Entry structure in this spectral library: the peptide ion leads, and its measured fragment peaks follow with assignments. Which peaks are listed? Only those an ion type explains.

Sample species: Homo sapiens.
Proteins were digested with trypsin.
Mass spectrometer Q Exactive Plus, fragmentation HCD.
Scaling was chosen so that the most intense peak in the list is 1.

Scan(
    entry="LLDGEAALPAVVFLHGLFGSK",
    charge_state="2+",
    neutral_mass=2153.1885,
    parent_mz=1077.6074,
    peak_mz=[120.081,129.102,199.180,227.174,234.144,256.165,258.108,302.098,329.146,342.203,373.136,415.184,438.229,599.297,608.340,642.342,652.325,670.341,745.401,858.478,1005.544,1104.608,1353.779,1371.778,1484.863],
    intensity=[0.125,0.122,0.132,0.085,0.099,0.082,0.140,0.092,0.107,0.088,0.154,0.095,0.068,0.146,0.156,0.071,0.083,0.293,0.308,0.066,0.134,0.120,0.101,1.000,0.196],
    annotation=["imm F","y(1)-H2O","a(2)","b(2)","y(2)","int(AAL)","int(GEA)","int(DGE)","int(GEAA)","b(3)","int(DGEA)","int(LDGE)","y(4)","b(6)","y(6)","a(7)","b(7)-H2O","b(7)","y(7)","y(8)","y(9)","y(10)","y(13)-H2O","y(13)","y(14)"]
)
How sure: confident, 99%

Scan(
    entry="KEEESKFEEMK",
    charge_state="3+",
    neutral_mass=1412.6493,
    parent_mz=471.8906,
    peak_mz=[102.055,104.053,120.081,129.102,130.086,147.113,240.134,241.117,258.144,278.152,389.184,406.159,536.234,569.762,603.268,634.280,643.285,683.306],
    intensity=[0.156,0.253,0.218,1.000,0.266,0.319,0.088,0.053,0.103,0.213,0.069,0.067,0.072,0.047,0.055,0.061,0.057,0.172],
    annotation=["imm E","imm M","imm F","y(1)-H2O","y(1)-NH3","y(1)","b(2)-H2O","b(2)-NH3","b(2)","y(2)","y(3)-H2O","int(FEE)","y(4)","y(9)-H2O^2","b(5)","b(10)^2","y(10)^2","y(5)"]
)
How sure: confident, 99%